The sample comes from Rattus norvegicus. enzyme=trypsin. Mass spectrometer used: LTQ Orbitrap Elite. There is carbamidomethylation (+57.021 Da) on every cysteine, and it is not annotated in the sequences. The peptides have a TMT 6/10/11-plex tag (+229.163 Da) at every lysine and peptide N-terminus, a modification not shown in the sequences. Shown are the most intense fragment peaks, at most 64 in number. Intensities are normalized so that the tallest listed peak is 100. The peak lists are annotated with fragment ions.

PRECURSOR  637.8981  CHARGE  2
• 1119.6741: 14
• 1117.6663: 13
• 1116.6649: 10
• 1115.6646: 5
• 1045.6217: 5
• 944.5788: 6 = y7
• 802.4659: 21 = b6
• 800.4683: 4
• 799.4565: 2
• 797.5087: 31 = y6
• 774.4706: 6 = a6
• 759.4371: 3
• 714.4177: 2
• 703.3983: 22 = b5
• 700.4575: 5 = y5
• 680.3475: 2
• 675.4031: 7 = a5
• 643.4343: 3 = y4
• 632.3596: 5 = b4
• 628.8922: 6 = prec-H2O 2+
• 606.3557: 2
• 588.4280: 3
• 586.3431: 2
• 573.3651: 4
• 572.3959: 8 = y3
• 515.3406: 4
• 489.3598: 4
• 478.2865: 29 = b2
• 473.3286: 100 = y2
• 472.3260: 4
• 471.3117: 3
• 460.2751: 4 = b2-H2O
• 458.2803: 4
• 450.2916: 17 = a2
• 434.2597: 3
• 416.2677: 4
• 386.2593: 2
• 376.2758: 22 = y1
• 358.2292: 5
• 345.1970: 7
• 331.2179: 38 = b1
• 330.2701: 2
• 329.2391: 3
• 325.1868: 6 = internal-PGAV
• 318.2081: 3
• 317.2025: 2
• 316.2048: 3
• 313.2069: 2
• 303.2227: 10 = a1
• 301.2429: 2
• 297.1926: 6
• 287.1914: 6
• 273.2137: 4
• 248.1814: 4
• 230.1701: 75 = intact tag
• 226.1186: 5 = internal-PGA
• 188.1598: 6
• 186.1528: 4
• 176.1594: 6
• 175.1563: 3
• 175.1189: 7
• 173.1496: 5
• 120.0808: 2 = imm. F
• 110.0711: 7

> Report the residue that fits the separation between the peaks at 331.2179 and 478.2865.
A gap of 147.0686 fits phenylalanine (F), residue mass 147.0684.

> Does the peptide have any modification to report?
No modifications to list.

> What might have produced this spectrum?
  TFPGAVPK (0.99)

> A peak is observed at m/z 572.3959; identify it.
Peak at m/z 572.3959, assigned y3: the last 3 residues (VPK), charge 1+.

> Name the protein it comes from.
Lysosome-associated membrane glycoprotein 2 (Lamp2, P17046), residues 121 to 128.

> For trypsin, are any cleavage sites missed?
It has none.